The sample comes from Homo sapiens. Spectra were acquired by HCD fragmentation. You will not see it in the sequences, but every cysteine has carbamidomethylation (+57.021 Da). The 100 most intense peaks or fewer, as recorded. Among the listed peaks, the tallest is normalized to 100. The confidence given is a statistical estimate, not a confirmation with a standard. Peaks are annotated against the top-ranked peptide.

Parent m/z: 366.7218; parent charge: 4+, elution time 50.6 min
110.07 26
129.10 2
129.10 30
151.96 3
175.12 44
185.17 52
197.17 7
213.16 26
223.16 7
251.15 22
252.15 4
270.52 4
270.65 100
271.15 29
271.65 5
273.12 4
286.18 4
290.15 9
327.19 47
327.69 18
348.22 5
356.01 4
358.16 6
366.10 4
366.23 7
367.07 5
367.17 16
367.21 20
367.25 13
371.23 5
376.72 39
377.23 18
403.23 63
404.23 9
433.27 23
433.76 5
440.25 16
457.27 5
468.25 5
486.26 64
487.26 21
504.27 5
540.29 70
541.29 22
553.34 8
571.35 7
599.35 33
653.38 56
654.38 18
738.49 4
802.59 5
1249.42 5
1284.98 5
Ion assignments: 110.07 = imm. H, 175.12 = y1, 185.17 = int. LV-CO, 213.16 = int. LV, 223.16 = int. LH-CO, 251.15 = int. LH, 252.15 = int. LH isotope, 270.65 = y4²⁺, 271.15 = y4²⁺ isotope, 271.65 = y4²⁺ 2nd isotope, 273.12 = y2-NH3, 290.15 = y2, 327.19 = y5²⁺, 327.69 = y5²⁺ isotope, 358.16 = int. IED, 371.23 = b3, 376.72 = y6²⁺, 377.23 = y6²⁺ isotope, 403.23 = y3, 404.23 = y3 isotope, 433.27 = y7²⁺, 468.25 = b4-H2O, 486.26 = b4, 487.26 = b4 isotope, 540.29 = y4, 541.29 = y4 isotope, 653.38 = y5, 654.38 = y5 isotope
Putative IDs:
1. KIEDILVLHLDR (prob. 99%)
Elemental formula: C66H114N18O19
Intensity explained: 79%
Cleavages seen: 9 of 11